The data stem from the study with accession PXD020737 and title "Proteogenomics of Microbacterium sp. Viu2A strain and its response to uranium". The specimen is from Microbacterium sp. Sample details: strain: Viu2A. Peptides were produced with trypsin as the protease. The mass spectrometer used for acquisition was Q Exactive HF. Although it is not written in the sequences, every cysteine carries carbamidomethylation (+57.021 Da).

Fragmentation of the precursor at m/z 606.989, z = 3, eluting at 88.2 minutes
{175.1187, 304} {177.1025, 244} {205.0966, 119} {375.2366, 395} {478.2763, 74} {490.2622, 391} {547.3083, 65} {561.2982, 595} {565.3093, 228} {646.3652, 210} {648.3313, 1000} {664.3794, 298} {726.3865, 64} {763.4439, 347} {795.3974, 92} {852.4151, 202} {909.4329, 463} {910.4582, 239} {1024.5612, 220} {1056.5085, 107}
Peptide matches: {"VGAIHSVVFGGFSADSLR": 0.75, "IGAVHSVVFGGFSADSLR": 0.15}
Neutral mass: 1817.945 Da
Fragment matches (best match): y1 = 175.12 | internal-FG-CO = 177.10 | internal-FG = 205.10 | y3 = 375.24 | b5 = 478.28 | y4 = 490.26 | y5 = 561.30 | b6 = 565.31 | b7-H2O = 646.37 | y6 = 648.33 | b7 = 664.38 | b8 = 763.44 | y7 = 795.40 | y8 = 852.42 | y9 = 909.43 | b11 = 1024.56 | y10 = 1056.51